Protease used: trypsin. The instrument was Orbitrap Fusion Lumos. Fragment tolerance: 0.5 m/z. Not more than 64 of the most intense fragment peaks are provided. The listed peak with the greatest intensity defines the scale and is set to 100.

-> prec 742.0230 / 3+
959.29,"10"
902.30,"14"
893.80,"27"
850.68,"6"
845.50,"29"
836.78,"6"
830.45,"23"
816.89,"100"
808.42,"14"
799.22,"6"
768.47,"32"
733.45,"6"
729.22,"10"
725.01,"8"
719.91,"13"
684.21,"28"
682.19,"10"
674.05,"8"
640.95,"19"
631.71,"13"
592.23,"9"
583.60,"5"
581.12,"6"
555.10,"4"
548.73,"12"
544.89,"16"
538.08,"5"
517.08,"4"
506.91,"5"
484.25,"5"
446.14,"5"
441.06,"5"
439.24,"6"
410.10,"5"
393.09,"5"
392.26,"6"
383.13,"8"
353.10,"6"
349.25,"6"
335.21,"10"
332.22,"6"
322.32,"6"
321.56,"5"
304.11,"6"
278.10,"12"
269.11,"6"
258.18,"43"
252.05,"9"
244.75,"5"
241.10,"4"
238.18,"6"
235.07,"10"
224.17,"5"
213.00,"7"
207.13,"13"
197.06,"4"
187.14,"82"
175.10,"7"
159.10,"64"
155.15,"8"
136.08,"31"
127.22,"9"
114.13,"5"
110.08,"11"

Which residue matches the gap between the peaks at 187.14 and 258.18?
Between the peaks lies a gap of 71.04, matching alanine (A), for which the residue mass is 71.04.

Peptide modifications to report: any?
None.

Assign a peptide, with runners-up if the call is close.
SVAYNGPPASPSHETGAFAHAR
Posterior probability: 99%
Lower-ranked matches: none

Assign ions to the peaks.
816.89 -> y16++; 187.14 -> b2; 159.10 -> a2; 258.18 -> b3; 768.47 -> y15++; 136.08 -> Imm-Y; 845.50 -> y17++; 684.21 -> y13++ or b21+++; 830.45 -> y8; 640.95 -> y12++; 902.30 -> y18++; 719.91 -> y14++; 548.73 -> y10++; 110.08 -> Imm-H; 592.23 -> b6 or y11++; 175.10 -> y1

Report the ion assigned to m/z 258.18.
The annotation at m/z 258.18 is b3, which stands for the first 3 residues (SVA), charge 1+.

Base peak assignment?
Identity of m/z 816.89: y16++ - the last 16 residues (PPASPSHETGAFAHAR), charge 2+.

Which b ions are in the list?
b2 and b3.